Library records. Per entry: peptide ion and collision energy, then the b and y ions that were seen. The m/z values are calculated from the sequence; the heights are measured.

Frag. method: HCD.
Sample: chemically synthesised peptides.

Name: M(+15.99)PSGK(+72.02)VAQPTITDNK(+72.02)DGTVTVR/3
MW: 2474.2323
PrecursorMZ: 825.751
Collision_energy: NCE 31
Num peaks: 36
175.119 67 y1
245.095 19 b2
274.187 22 y2
295.136 6 b5^2+
332.127 22 b3
344.670 4 b6^2+
374.203 2 y7^2+
375.235 56 y3
380.189 33 b7^2+
389.149 15 b4
444.218 68 b8^2+
474.261 4 y8^2+
474.303 29 y4
492.745 12 b9^2+
531.283 8 y9^2+
543.268 12 b10^2+
575.351 9 y5
589.265 35 b5
632.373 100 y6
639.320 3 y11^2+
688.333 76 b6
695.862 1 y12^2+
747.400 76 y7
759.371 36 b7
794.912 12 y14^2+
864.927 3 b15^2+
887.429 91 b8
922.441 18 b16^2+
947.516 24 y8
1061.559 40 y9
1176.585 41 y10
1198.614 9 b11
1277.633 94 y11
1390.717 16 y12
1414.688 1 b13
1588.818 6 y14

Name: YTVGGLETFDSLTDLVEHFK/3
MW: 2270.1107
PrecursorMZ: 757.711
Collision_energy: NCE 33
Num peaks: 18
147.113 31 y1
265.118 51 b2
294.181 32 y2
330.179 12 y5^2+
421.208 7 b4
431.240 43 y3
494.759 14 y8^2+
560.283 50 y4
659.351 39 y5
725.864 12 y12^2+
772.435 33 y6
887.462 45 y7
988.510 100 y8
1101.594 30 y9
1188.626 50 y10
1303.653 67 y11
1450.721 28 y12
1551.769 35 y13

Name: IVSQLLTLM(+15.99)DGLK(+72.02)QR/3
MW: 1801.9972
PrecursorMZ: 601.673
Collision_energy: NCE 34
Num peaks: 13
175.119 100 y1
213.160 40 b2
300.192 10 b3
303.178 17 y2
428.250 9 b4
503.294 33 y3
541.334 6 b5
616.378 11 y4
673.399 26 y5
788.426 47 y6
935.461 27 y7
1149.593 14 y9
1375.761 7 y11

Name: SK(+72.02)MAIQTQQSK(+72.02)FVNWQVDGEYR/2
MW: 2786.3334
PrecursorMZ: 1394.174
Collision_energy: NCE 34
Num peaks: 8
175.119 28 y1
288.155 88 b2
338.182 41 y2
419.196 57 b3
490.233 75 b4
524.246 100 y4
639.273 39 y5
1166.522 56 y9

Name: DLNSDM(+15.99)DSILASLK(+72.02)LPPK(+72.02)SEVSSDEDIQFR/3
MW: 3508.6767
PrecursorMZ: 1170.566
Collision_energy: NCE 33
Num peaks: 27
175.119 6 y1
229.118 3 b2
322.187 3 y2
343.161 2 b3
450.246 6 y3
545.220 2 b5
563.330 13 y4
678.357 3 y5
692.256 2 b6
807.283 2 b7
807.400 8 y6
854.905 9 y14^2+
894.315 3 b8
903.431 100 y15^2+
922.427 2 y7
959.973 1 y16^2+
1007.399 6 b9
1009.458 6 y8
1096.491 20 y9
1120.483 4 b10
1191.520 3 b11
1195.559 8 y10
1324.602 5 y11
1411.634 15 y12
1611.750 3 y13
1708.802 6 y14
1805.855 21 y15

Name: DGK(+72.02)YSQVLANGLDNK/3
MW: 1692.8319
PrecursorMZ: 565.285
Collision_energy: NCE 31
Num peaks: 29
131.081 1 y2^2+
147.113 13 y1
173.056 4 b2
187.090 1 b3^2+
245.137 5 y4^2+
261.156 45 y2
312.137 11 b5^2+
330.669 3 y6^2+
373.172 94 b3
376.183 34 y3
422.730 2 y8^2+
425.701 4 b7^2+
482.243 5 b8^2+
489.267 11 y4
517.761 1 b9^2+
536.235 24 b4
536.293 1 y10^2+
546.288 36 y5
623.267 12 b5
660.331 58 y6
661.341 19 y12^2+
717.349 1 b13^2+
731.368 100 y7
751.326 39 b6
844.452 44 y8
850.394 46 b7
943.521 12 y9
963.478 3 b8
1158.611 1 y11

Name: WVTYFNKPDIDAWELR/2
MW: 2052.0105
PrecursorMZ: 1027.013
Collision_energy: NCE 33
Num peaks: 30
175.119 10 y1
286.155 20 b2
288.203 16 y2
387.203 16 b3
417.246 3 y3
550.266 2 b4
557.780 1 y9^2+
603.325 3 y4
621.828 3 y10^2+
674.362 37 y5
678.849 1 y11^2+
697.334 2 b5
752.383 1 y12^2+
789.389 7 y6
811.377 1 b6
833.915 2 y13^2+
884.439 6 y14^2+
902.473 22 y7
933.973 1 y15^2+
939.472 2 b7
939.957 1 b15^2+
1017.500 5 y8
1114.553 100 y9
1242.648 15 y10
1356.691 23 y11
1379.663 1 b11
1450.700 1 b12
1503.759 18 y12
1666.822 6 y13
1767.870 6 y14

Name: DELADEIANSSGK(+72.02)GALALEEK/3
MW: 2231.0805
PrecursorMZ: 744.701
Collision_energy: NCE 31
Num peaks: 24
147.113 54 y1
245.077 100 b2
276.155 25 y2
358.161 45 b3
405.198 12 y3
429.198 40 b4
518.282 13 y4
544.225 17 b5
589.319 32 y5
673.268 5 b6
688.357 1 y13^2+
702.403 27 y6
773.440 13 y7
786.352 5 b7
830.462 38 y8
857.389 3 b8
902.452 17 y17^2+
971.432 3 b9
1030.578 4 y9
1043.495 1 b20^2+
1087.599 10 y10
1174.631 8 y11
1261.663 3 y12
1375.706 14 y13

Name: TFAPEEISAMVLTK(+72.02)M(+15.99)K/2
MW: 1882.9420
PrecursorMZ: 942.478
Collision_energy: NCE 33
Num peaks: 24
147.113 7 y1
249.123 90 b2
294.148 23 y2
320.160 19 b3
417.213 2 b4
494.264 27 y3
546.256 3 b5
595.312 49 y4
675.298 6 b6
708.396 47 y5
782.902 17 y13^2+
788.383 3 b7
807.464 33 y6
818.420 4 y14^2+
938.505 32 y7
946.452 1 b9
1009.542 32 y8
1077.492 2 b10
1096.574 100 y9
1209.658 33 y10
1338.701 26 y11
1467.743 11 y12
1564.796 25 y13
1635.833 4 y14